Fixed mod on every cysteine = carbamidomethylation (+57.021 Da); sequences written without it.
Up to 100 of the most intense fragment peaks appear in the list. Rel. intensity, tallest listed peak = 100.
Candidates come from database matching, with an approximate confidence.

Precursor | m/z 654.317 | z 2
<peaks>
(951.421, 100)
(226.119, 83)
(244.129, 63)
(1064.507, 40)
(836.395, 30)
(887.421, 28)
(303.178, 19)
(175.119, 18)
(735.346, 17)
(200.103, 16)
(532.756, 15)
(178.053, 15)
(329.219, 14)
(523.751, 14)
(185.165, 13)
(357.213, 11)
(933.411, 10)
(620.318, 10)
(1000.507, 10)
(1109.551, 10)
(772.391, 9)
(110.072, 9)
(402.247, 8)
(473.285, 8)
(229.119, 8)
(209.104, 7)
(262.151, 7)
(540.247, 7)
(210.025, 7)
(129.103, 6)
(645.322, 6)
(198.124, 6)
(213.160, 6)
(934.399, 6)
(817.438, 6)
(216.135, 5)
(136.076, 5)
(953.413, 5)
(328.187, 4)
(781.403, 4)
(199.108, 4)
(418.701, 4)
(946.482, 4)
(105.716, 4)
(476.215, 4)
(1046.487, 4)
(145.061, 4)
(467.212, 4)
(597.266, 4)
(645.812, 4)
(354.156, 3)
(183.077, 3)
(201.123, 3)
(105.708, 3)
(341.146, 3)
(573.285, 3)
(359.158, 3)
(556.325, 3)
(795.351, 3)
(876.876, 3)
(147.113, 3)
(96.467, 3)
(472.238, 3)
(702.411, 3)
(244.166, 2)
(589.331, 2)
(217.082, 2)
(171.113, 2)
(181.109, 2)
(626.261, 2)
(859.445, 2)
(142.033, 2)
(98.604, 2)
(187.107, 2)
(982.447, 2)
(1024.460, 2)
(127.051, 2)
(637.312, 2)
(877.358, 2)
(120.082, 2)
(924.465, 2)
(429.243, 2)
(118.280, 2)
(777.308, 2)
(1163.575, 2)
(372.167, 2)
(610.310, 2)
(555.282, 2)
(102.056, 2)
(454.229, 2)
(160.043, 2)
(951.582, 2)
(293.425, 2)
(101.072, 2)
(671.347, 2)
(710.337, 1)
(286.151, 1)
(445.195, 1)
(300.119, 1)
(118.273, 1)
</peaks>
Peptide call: GSVIDTDM[Oxidation]AVQR [0.99]
Modifications: oxidation on M8 | Chemical formula: C52H90N16O21S | Backbone bonds with an ion: 10 of 11 | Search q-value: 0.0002 | Species: Pristionchus pacificus | Order taken from the database: G1-S2
Peaks accounted for: imm Q 101.072 | b2-H2O 127.051 | b2 145.061 | int. AV 171.113 | y1 175.119 | int. VI-CO 185.165 | int. SV 187.107 | int. ID-CO 201.123 | int. VI 213.160 | a3 216.135 | int. DT 217.082 | b3-H2O 226.119 | int. ID 229.119 | b3 244.129 | y2-NH3 286.151 | y2 303.178 | int. VID 328.187 | a4 329.219 | b4 357.213 | y3 402.247 | y7²⁺ 418.701 | int. IDTD 445.195 | b5-H2O 454.229 | y8-H2O²⁺ 467.212 | b5 472.238 | y4 473.285 | y8²⁺ 476.215 | y9-H2O²⁺ 523.751 | y9²⁺ 532.756 | b6-H2O 555.282 | y5-CH4SO 556.325 | b6 573.285 | y5 620.318 | y6-CH4SO 671.347 | y6 735.346 | y7-CH4SO 772.391 | y7 836.395 | y8-CH4SO 887.421 | y8-H2O 933.411 | y8-NH3 934.399 | y8 951.421 | y9-CH4SO 1000.507 | y9-H2O 1046.487 | y9 1064.507 | y10 1163.575

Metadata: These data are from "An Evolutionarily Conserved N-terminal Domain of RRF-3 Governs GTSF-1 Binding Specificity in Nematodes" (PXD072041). Organisms in this study: Caenorhabditis briggsae and Pristionchus pacificus. The study tests whether the nematode GTSF-1 binds the RNA-dependent RNA polymerase RRF-3, rather than PIWI, across nematode species, and maps the binding domain. Immunoprecipitation with mass spectrometry of GTSF-1 from gravid adult lysates of C. briggsae and P. pacificus was compared with rabbit IgG control pull-downs or gtsf-1 deletion animals, with 4 biological replicates. Sample conditions: material: whole animals (gravid adults); genotype: wild type; treatment: IgG control (rabbit IgG); time: adult; extract: immunoprecipitation. The digest was prepared with trypsin. Acquired on Q Exactive Plus with HCD.